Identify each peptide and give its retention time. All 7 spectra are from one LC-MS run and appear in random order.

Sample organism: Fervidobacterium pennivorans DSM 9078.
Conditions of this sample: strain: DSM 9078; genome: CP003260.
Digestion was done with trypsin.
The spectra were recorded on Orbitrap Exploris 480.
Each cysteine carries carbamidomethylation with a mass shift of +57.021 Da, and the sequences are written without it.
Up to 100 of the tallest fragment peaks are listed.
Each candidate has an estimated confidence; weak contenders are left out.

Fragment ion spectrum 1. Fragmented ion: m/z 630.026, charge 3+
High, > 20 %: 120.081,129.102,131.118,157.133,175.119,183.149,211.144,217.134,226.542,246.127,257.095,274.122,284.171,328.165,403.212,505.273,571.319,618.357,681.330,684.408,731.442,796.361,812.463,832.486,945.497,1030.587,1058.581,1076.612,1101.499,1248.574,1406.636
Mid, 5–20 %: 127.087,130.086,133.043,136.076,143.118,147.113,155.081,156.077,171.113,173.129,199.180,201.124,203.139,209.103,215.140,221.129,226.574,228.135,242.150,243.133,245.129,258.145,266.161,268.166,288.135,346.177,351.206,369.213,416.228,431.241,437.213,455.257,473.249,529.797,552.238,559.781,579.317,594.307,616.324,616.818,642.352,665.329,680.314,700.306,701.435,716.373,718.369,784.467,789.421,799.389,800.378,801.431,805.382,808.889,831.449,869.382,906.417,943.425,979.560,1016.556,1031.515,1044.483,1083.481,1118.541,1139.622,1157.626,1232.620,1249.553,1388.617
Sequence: SIRVDLQPFTLIGATTR [0.99]
Identified fragments:
- imm. F, 120.081
- a2, 173.129
- y1, 175.119
- b2, 201.124
- internal IGA, 242.150
- internal PFT-H2O, 328.165
- internal PFT, 346.177
- b8++, 455.257
- y5, 505.273
- y10-H2O++, 529.797
- b5, 571.319
- b10++, 579.317
- y6, 618.357
- b6, 684.408
- y7, 731.442
- a7, 784.467
- b7, 812.463
- y8, 832.486
- y9, 979.560
- y10, 1076.612
- b10-H2O, 1139.622
- b10, 1157.626
Probable second peptide in the scan: LCPIGTFGTFDSYFHK [z=3] - y1 147.113, b2 274.122, y2 284.171, y3 431.241, y4 594.307, y6 796.361, y7 943.425, y8 1044.483, y9 1101.499, y10 1248.574, y12 1406.636
Elution time: 85.5 minutes

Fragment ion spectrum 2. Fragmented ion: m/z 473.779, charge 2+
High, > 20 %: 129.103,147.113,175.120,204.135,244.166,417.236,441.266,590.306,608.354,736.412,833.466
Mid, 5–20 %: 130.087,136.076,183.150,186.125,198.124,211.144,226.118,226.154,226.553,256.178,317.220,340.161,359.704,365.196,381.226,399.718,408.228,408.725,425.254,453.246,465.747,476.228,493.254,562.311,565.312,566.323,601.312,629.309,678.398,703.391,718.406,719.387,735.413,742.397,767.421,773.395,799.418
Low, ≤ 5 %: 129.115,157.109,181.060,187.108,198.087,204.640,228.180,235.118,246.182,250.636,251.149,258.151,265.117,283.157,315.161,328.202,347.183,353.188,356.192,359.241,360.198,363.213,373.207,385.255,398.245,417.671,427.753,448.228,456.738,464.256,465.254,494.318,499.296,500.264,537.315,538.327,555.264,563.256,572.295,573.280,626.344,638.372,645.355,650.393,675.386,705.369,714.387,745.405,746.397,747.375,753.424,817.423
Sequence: LPQNIHPK [0.99]
Identified fragments:
- y1-H2O, 129.103
- y1-NH3, 130.087
- y1, 147.113
- a2, 183.150
- internal PQ-CO, 198.124
- b2, 211.144
- internal PQ, 226.118
- y2-H2O, 226.154
- internal HP, 235.118
- y2, 244.166
- internal IH, 251.149
- internal PQN, 340.161
- internal QNI, 356.192
- y6-NH3++, 360.198
- y3-H2O, 363.213
- internal NIH, 365.196
- y3, 381.226
- y7-NH3++, 408.725
- y7++, 417.236
- a4, 425.254
- b4, 453.246
- internal QNIH, 493.254
- internal PQNIH, 590.306
- y5, 608.354
- b6, 703.391
- y6-NH3, 719.387
- y6, 736.412
- y7, 833.466
Probable second peptide in the scan: RVPM(ox)ELGK [z=2] - y2 204.135, b2 256.178, y3 317.220, b4 500.264, b5 629.309, b6 742.397, b7 799.418
Elution time: 18.0 minutes

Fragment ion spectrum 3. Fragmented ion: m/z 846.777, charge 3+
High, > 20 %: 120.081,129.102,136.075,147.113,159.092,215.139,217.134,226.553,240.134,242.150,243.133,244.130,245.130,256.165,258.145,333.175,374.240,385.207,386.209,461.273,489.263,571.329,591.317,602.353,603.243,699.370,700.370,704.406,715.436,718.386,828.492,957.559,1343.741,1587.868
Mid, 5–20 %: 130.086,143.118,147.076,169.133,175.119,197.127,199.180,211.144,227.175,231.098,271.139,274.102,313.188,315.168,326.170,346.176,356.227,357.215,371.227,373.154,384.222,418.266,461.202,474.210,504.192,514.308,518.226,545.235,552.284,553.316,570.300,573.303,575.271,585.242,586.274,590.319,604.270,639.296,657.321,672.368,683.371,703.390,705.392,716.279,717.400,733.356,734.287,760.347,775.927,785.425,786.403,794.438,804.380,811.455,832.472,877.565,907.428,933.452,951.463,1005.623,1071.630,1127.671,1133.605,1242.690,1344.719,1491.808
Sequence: GAIAASDAFFPFTDGLEILIDAGVK [0.99]
Identified fragments:
- imm. F, 120.081
- y1-H2O, 129.102
- y1-NH3, 130.086
- y1, 147.113
- b3, 242.150
- internal AIA, 256.165
- internal ASD, 274.102
- b4, 313.188
- internal PFT, 346.176
- y4-H2O, 356.227
- y4-NH3, 357.215
- y4, 374.240
- b5, 384.222
- internal PFTD, 461.202
- y5, 489.263
- internal PFTDG, 518.226
- b7, 586.274
- y6, 602.353
- b8, 657.321
- y13++, 672.368
- y7, 715.436
- y15-H2O++, 785.425
- y15++, 794.438
- b9, 804.380
- b10-H2O, 933.452
- b10, 951.463
- y9, 957.559
- y11, 1127.671
- y12, 1242.690
- y13, 1343.741
- y15, 1587.868
Elution time: 99.9 minutes

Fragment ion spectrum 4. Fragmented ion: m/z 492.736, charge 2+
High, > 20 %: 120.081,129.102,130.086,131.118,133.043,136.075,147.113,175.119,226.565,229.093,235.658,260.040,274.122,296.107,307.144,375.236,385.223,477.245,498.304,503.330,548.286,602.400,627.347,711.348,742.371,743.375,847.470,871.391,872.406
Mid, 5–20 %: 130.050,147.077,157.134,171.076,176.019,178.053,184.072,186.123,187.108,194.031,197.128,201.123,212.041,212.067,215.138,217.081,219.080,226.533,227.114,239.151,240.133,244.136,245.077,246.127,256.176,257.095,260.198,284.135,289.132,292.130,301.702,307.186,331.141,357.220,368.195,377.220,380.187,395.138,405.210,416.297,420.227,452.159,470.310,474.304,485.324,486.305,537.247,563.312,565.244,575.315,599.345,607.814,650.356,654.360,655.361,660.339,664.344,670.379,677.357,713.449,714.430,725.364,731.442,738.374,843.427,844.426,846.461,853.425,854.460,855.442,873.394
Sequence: ICYAGLCK [0.99]
Identified fragments:
- y1-H2O, 129.102
- y1-NH3, 130.086
- imm. C(cam), 133.043
- imm. Y, 136.075
- y1, 147.113
- a2, 246.127
- b2, 274.122
- y2-H2O, 289.132
- internal YAG, 292.130
- y2, 307.144
- internal GLC, 331.141
- internal CYA, 395.138
- y3, 420.227
- internal CYAG, 452.159
- y4, 477.245
- a5, 537.247
- y5, 548.286
- b5, 565.244
- y6, 711.348
Probable second peptide in the scan: VRELEDEVSRLK [z=3] - b2 256.176, y2 260.198, b3 385.223, y3 416.297, b4 498.304, y4 503.330, y5 602.400, b5 627.347, y6 731.442, b6 742.371
Elution time: 35.4 minutes

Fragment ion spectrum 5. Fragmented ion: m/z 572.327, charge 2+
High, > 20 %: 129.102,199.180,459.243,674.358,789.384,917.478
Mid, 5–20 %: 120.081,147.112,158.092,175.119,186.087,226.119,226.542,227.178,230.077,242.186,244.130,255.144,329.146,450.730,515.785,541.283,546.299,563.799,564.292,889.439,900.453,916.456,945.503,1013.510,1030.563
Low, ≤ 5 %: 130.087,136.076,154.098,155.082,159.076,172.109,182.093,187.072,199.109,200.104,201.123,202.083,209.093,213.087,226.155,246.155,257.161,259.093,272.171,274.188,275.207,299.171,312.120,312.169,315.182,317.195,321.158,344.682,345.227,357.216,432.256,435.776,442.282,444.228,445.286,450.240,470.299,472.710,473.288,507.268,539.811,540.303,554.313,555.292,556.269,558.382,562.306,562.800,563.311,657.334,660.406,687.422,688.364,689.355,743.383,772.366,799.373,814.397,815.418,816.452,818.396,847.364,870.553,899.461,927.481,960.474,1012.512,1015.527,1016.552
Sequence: LLKDQNSAVR [0.99]
Identified fragments:
- y1-NH3, 158.092
- internal SA, 159.076
- y1, 175.119
- a2, 199.180
- internal NS, 202.083
- b2, 227.178
- internal LK, 242.186
- internal KD, 244.130
- y2-NH3, 257.161
- y2, 274.188
- y3, 345.227
- internal LKD, 357.216
- y4, 432.256
- y8-H2O++, 450.240
- y8-NH3++, 450.730
- y8++, 459.243
- b4, 470.299
- y9-NH3++, 507.268
- y9++, 515.785
- y5, 546.299
- y6-NH3, 657.334
- y6, 674.358
- y7-NH3, 772.366
- y7, 789.384
- y8-H2O, 899.461
- y8-NH3, 900.453
- y8, 917.478
- y9, 1030.563
Elution time: 16.9 minutes

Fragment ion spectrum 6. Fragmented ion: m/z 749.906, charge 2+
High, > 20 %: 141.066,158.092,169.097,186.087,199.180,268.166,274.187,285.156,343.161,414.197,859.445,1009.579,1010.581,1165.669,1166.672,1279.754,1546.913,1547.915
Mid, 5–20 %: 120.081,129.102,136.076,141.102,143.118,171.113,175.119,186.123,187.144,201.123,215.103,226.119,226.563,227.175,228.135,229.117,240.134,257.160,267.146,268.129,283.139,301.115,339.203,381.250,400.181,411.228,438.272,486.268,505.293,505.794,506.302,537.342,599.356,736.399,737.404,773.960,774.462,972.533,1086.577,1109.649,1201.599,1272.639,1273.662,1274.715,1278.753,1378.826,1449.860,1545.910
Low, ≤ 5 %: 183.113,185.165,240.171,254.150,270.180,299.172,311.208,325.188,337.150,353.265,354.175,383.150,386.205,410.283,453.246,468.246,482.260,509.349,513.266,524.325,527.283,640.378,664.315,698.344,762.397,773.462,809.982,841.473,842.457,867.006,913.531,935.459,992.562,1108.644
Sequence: IIADNLPSICNLR [0.99]
Identified fragments:
- y1-NH3, 158.092
- y1, 175.119
- a2, 199.180
- b2, 227.175
- b5, 527.283
- y6, 762.397
- y7, 859.445
- y8, 972.533
- y9, 1086.577
- y10, 1201.599
- y11, 1272.639
Probable second peptide in the scan: NAVDLNAPAVIGVPANKLPDVR [z=3] - b2 186.087, y2 274.187, b3 285.156, b4 400.181, y4 486.268, b5 513.266, y5 599.356, b7 698.344, y9 1009.579, y10 1108.644, y11 1165.669, y12 1278.753, y15 1545.910
Elution time: 74.0 minutes

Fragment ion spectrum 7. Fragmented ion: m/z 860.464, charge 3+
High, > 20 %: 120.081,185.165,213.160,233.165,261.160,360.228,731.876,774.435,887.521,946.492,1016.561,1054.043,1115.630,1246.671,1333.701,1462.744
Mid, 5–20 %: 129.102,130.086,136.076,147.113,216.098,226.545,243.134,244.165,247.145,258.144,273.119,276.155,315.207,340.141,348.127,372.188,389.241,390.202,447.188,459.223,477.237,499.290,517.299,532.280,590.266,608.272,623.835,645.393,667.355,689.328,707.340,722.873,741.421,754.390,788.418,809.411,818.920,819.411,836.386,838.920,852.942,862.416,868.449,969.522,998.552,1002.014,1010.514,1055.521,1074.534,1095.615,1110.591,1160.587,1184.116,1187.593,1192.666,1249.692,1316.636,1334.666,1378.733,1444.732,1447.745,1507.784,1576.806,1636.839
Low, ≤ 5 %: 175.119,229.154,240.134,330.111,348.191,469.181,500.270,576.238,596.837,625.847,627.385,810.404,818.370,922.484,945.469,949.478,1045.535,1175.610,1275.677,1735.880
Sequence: IVFISQGVVEEEGPPEEILRNPK [0.99]
Identified fragments:
- imm. F, 120.081
- y1-H2O, 129.102
- y1-NH3, 130.086
- y1, 147.113
- a2, 185.165
- b2, 213.160
- y2, 244.165
- internal SQG, 273.119
- internal FIS, 348.191
- b3, 360.228
- internal SQGV, 372.188
- y10++, 596.837
- y5, 627.385
- y13++, 754.390
- y14-NH3++, 810.404
- y14++, 818.920
- y15++, 868.449
- y17++, 946.492
- y8, 998.552
- y18-NH3++, 1002.014
- y18++, 1010.514
- y19-NH3++, 1045.535
- y19++, 1054.043
- y9, 1095.615
- y20++, 1110.591
- y21-NH3++, 1175.610
- y21++, 1184.116
- y10, 1192.666
- y11, 1249.692
- y12, 1378.733
- y13, 1507.784
- y14, 1636.839
- y15, 1735.880
Elution time: 77.5 minutes